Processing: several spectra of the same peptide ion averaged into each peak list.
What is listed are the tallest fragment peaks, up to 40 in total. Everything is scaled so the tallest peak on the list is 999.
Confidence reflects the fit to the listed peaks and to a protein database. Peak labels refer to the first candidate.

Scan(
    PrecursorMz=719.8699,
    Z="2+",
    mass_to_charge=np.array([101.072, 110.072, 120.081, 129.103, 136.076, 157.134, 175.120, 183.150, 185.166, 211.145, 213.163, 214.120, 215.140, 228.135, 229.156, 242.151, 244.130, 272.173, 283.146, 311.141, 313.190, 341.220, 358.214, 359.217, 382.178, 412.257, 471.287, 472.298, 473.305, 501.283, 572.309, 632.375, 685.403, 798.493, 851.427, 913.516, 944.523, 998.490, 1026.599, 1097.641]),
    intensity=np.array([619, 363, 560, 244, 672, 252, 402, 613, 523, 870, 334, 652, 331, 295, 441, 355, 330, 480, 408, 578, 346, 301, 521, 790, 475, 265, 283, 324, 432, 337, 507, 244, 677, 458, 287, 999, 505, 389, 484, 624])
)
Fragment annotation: y1 (175.120), y7 (851.427), y8 (998.490), b2 (214.120), b3 (313.190), imm Q (101.072), imm F (120.081)
Candidate: VNVQFFLDAETR
Posterior probability: 90%
Formula: C65H99N17O20

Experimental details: Species of origin: Escherichia coli. Precursor fragmentation: HCD.